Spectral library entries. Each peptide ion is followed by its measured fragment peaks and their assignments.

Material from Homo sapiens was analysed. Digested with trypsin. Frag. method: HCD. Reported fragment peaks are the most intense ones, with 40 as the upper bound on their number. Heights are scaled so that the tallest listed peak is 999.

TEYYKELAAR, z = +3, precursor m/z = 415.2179
120.081 44
129.053 262
129.103 362
133.077 43
133.087 999
136.076 396 immonium Y
140.071 65
168.066 59
175.120 161 y1
177.113 334
185.093 56
200.140 176
203.104 369 a2
213.994 46
228.134 47
231.099 167 b2
246.156 45 y2
265.119 44
266.131 76
284.010 165
292.168 70 YK internal
294.954 40
299.141 150
308.973 67
309.204 71
317.195 205 y3
335.700 66 y6-NH3++
344.213 69 y6++
425.748 65 y7++
430.279 214 y4
507.277 237 y8++
531.257 220
559.324 411 y5
562.794 47 y9-H2O++
600.384 177
687.418 355 y6
850.480 68 y7
1135.896 47
1199.483 48
1210.925 44
P(correct): 99%

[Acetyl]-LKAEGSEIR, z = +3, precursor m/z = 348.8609
102.055 286 immonium E
120.081 57
128.107 999 a1
129.102 375
147.113 88
153.103 59
158.093 62 y1-NH3
171.112 146
173.093 68 AE-CO internal
175.119 387 y1
189.088 140 SE-CO internal
197.129 90
200.122 81 y3-H2O++
201.088 75 AE internal
217.082 67 SE internal
219.640 106
228.644 84
234.632 80
243.637 67 y4-H2O++
252.642 93 y4++
266.188 66 b2-H2O
271.177 63 y2-NH3
284.196 59 b2
288.203 968 y2
291.667 61
355.230 72 b3
399.235 235 y3-H2O
417.246 604 y3
427.725 59
436.236 96 y8-H2O++
436.728 91 y8-NH3++
445.240 266 y8++
480.279 71
486.268 86 y4-H2O
504.279 296 y4
543.287 91 y5-H2O
561.300 368 y5
672.331 78 y6-H2O
690.342 124 y6
761.382 204 y7
P(correct): 99%

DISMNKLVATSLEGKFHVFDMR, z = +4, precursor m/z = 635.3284
129.102 186
156.102 63
173.129 83
175.119 95 y1
183.114 41
191.085 68 SM-CO internal
201.123 999 a2
219.080 40 SM internal
226.119 96
229.118 133 b2
243.146 117 NK internal
306.159 985 y2
421.187 37 y3
461.219 39 SMNK internal
568.251 120 y4
568.788 153 y9++
574.304 98
624.305 98 y10-H2O++
633.310 132 y10++
667.327 170 y5
673.372 87
689.327 39 b6
689.855 69 y11++
690.353 90 y11++ M+1
733.365 139 y12++
770.728 41 y20+++
771.062 145
783.887 166 y13++
784.395 185 b7-H2O
802.408 228 b7
804.381 223 y6
819.409 225 y14++
868.952 131 y15++
901.486 84 b8
925.482 36 y16++
925.994 84
951.457 201 y7
952.448 120
1136.575 100 y9
1265.610 75 y10
P(correct): 99%

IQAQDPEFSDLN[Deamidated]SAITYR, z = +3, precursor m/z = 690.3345
120.081 403 immonium F
131.118 44
175.119 88 y1
199.108 45 PE-CO internal
201.124 57
203.066 42 SD internal
225.123 47 b2-NH3
227.103 148 PE internal
232.140 41
242.150 230 b2
313.187 86 b3
315.130 56 AQD internal
332.125 49 FSD-H2O internal
338.182 45 y2
342.129 61 DPE internal
350.135 60 FSD internal
374.172 53 PEF internal
422.203 39 y3-NH3
439.230 195 y3
441.245 50 b4
443.192 54 QAQD internal
539.248 35 b5-NH3
541.224 40
552.315 159 y4
556.273 231 b5
558.218 65
576.231 160 PEFSD internal
623.352 252 y5
710.384 327 y6
765.342 38 b7-NH3
782.369 303 b7
807.400 52 y7-H2O
808.389 66 y7-NH3
821.868 60
825.410 999 y7
929.438 55 b8
938.495 210 y8
1053.521 93 y9
1131.497 95 b10
1140.557 104 y10
P(correct): 99%